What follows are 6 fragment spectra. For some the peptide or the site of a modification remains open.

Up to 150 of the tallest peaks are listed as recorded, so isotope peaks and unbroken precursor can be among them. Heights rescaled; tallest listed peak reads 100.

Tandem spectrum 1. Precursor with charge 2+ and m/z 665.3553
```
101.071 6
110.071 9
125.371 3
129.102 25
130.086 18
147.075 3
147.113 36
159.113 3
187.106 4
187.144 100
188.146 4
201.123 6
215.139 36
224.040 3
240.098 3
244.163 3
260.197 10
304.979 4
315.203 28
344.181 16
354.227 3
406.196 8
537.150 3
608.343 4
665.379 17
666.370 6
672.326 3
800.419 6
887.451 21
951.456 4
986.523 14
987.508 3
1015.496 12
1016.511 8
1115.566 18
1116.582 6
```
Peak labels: 129.10 -> y1-H2O, 130.09 -> y1-NH3, 147.11 -> y1, 159.11 -> int VS-CO, 187.11 -> int VS, 187.14 -> a2, 188.15 -> a2 iso1, 201.12 -> y2-NH3, 215.14 -> b2, 315.20 -> y3, 344.18 -> b3, 800.42 -> y7, 887.45 -> y8, 986.52 -> y9, 987.51 -> a9, 1015.50 -> b9, 1115.57 -> y10
Suggested sequence: TIEVSAE[Methyl]RDPAK (confidence 0.35) or TIEVSAER[Methyl]DPAK (confidence 0.30) or TIEVSAERD[Methyl]PAK (confidence 0.20)

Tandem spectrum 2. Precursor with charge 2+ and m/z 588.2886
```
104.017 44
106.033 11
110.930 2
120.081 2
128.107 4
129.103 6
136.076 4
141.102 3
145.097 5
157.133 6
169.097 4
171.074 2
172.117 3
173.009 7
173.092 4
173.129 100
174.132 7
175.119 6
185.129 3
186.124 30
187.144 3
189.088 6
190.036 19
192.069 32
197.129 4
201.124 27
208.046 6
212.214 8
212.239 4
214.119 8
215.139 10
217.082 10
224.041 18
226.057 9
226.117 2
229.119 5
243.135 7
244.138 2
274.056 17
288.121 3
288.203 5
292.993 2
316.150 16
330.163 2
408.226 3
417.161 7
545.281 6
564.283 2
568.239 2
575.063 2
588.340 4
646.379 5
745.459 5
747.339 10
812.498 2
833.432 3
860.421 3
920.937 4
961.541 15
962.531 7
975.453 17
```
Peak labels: 120.08 -> F immonium, 129.10 -> y1-H2O, 173.13 -> a2, 174.13 -> a2 iso1, 201.12 -> b2, 316.15 -> b3, 408.23 -> y3, 545.28 -> y4, 747.34 -> y6, 860.42 -> y7, 975.45 -> y8
Suggested sequence: SIDISDHFNK (confidence 0.99)
Elemental formula: C51H78N14O18
Error: +0.7 ppm
Termini: one end was not made by the enzyme

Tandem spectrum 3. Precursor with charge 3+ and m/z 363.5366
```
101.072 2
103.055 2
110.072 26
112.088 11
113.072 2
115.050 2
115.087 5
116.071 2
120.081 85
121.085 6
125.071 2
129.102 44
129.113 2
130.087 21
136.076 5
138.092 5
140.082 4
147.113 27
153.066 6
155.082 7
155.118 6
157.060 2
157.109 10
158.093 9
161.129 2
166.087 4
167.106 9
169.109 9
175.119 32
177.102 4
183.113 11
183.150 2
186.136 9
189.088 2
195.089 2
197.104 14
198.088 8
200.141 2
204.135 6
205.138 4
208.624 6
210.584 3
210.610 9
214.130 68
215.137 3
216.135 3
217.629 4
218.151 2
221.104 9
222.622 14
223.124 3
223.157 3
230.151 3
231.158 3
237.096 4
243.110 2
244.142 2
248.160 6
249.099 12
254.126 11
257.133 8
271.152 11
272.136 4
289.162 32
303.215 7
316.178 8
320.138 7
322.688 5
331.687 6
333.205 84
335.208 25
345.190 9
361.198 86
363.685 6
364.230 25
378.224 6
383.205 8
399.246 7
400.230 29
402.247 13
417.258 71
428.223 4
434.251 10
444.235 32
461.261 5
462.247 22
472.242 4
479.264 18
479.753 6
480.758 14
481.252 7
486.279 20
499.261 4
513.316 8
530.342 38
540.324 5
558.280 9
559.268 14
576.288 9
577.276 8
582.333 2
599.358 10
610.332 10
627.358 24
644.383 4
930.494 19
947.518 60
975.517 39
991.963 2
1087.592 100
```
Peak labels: 112.09 -> R-NH3 immonium, 120.08 -> F immonium, 121.09 -> F immonium iso1, 129.10 -> y1-H2O, 129.11 -> a1, 130.09 -> y1-NH3, 147.11 -> y1, 186.14 -> a2, 197.10 -> b2-NH3, 214.13 -> b2, 222.62 -> b4-H2O 2+, 223.12 -> b4-H2O 2+ iso1, 271.15 -> int NR, 303.22 -> y2, 333.21 -> a3, 361.20 -> b3, 399.25 -> y3-H2O, 400.23 -> y3-NH3, 417.26 -> y3, 434.25 -> a4, 444.24 -> b4-H2O, 462.25 -> b4, 481.25 -> int N[Ammonia-loss]INR, 513.32 -> y4-NH3, 530.34 -> y4, 559.27 -> b5, 610.33 -> y5-NH3, 627.36 -> y5
Suggested sequence: RGFTN[Ammonia-loss]INRK (confidence 0.40) or RGFTNIN[Ammonia-loss]RK (confidence 0.35)

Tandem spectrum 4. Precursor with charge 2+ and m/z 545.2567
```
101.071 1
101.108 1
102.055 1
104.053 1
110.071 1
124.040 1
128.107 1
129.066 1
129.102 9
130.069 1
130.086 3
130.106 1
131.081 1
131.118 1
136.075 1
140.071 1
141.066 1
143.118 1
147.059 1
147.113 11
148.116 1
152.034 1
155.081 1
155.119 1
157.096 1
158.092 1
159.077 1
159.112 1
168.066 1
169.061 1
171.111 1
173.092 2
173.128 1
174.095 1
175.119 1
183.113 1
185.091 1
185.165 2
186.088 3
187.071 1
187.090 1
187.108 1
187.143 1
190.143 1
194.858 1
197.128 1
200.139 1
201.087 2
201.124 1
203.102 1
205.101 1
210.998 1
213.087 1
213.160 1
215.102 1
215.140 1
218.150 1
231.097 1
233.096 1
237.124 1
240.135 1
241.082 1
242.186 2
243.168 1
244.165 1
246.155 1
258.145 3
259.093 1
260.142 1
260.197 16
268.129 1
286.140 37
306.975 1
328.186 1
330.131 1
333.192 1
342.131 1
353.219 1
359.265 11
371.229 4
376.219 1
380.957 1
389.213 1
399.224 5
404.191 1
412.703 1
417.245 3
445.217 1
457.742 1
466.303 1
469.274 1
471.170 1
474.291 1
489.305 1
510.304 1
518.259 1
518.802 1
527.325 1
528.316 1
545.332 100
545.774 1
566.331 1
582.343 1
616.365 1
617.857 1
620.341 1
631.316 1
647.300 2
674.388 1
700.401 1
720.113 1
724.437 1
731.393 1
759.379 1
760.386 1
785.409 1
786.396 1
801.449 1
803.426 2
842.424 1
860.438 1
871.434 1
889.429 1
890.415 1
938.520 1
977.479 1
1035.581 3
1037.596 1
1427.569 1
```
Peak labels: 102.06 -> E immonium, 158.09 -> y1-NH3, 173.09 -> a2, 174.10 -> a2 iso1, 175.12 -> y1, 201.09 -> b2, 246.16 -> y2, 330.13 -> b3, 389.21 -> y3, 445.22 -> y7 2+, 518.26 -> y4, 647.30 -> y5, 760.39 -> y6, 889.43 -> y7
Suggested sequence: AEEIEEE[Methyl]AR (confidence 0.35)

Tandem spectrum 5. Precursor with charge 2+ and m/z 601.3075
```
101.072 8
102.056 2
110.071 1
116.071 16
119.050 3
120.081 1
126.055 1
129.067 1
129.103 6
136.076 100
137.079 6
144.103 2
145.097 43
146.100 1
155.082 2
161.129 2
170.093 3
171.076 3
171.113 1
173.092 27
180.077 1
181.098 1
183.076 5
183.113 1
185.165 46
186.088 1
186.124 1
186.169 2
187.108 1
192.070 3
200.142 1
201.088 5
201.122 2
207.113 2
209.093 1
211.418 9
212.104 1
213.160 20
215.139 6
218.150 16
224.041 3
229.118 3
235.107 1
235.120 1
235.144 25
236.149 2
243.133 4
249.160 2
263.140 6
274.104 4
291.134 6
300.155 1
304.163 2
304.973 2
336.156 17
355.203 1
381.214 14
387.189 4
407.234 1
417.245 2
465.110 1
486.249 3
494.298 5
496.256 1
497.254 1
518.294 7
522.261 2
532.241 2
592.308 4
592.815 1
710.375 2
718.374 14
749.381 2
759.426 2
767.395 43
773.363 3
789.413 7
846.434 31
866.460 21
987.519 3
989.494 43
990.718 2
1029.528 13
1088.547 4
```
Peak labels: none made
Suggested sequence: no peptide assigned

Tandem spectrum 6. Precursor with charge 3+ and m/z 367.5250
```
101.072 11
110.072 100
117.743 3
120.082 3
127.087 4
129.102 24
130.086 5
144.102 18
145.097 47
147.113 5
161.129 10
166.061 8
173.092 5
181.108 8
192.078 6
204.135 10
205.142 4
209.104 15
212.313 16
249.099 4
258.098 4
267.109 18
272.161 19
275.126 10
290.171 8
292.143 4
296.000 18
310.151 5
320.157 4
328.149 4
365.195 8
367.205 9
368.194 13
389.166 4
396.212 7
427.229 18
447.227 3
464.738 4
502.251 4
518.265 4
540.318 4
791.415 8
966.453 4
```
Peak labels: 110.07 -> H immonium, 129.10 -> y1-H2O, 130.09 -> y1-NH3, 145.10 -> a2, 147.11 -> y1, 173.09 -> b2, 181.11 -> int AH-CO, 209.10 -> int AH, 272.16 -> y2-H2O, 275.13 -> int HH, 290.17 -> y2, 292.14 -> b3-H2O, 310.15 -> b3, 365.20 -> int HNI, 389.17 -> int HHN, 396.21 -> y6 2+, 427.23 -> y3, 464.74 -> y7 2+, 502.25 -> int HHNI, 540.32 -> y4, 791.42 -> y6
Suggested sequence: TAHHNIHE[Methyl]K (confidence 0.90)
Elemental formula: C47H73N17O14
Error: +0.8 ppm

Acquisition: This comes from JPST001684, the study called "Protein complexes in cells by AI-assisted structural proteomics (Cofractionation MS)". organism=Bacillus subtilis subsp. subtilis str. 168. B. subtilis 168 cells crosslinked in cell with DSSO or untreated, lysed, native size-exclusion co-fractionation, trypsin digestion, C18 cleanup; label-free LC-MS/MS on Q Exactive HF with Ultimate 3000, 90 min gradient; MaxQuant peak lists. Enzymatic digestion was performed using trypsin.